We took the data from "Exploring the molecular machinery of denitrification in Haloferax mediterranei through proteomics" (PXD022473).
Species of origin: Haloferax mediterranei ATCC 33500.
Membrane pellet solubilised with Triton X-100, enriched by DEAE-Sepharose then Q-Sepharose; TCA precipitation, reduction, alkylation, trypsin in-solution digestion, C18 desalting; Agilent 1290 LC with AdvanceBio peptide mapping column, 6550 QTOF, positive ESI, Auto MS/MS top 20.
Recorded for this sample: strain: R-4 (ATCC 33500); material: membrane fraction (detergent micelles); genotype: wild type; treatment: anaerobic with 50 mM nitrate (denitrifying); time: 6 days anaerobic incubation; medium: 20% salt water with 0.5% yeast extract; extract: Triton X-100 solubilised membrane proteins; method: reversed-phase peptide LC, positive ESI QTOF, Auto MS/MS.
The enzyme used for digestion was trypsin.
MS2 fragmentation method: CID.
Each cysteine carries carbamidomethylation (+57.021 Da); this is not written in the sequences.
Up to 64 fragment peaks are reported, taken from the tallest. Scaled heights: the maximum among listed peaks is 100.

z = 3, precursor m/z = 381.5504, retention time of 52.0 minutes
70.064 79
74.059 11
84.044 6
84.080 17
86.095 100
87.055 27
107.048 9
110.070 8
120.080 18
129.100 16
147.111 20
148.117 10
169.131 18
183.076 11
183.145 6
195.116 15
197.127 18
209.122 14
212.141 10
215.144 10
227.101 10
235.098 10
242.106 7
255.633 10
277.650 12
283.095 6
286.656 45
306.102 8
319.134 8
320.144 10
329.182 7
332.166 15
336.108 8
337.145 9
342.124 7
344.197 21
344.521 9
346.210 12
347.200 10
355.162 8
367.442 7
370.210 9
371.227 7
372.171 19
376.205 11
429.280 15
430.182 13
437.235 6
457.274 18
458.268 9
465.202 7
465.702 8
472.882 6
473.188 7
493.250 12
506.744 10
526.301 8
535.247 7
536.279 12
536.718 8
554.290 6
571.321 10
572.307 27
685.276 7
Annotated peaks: Imm-P at 70.064 | y1++ at 74.059 | Imm-E-H2O at 84.044 | Imm-K-NH3 at 84.080 | Imm-L/I at 86.095 | Imm-N at 87.055 | Imm-F at 120.080 | y1-H2O at 129.100 | y1 at 147.111 | internal-PV-CO at 169.131 | internal-PV at 197.127 | internal-PE at 227.101 | y5-H2O++ at 277.650 | y5++ at 286.656 | y3-NH3 at 329.182 | internal-PVF at 344.197 | y3 at 346.210 | internal-PEQ at 355.162 | b4 at 457.274 | b5-NH3 at 554.290 | b5 at 571.321 | y5 at 572.307
Best candidate: IPVFNPEQAK
Confidence: likely
Observed mass: 1141.629 Da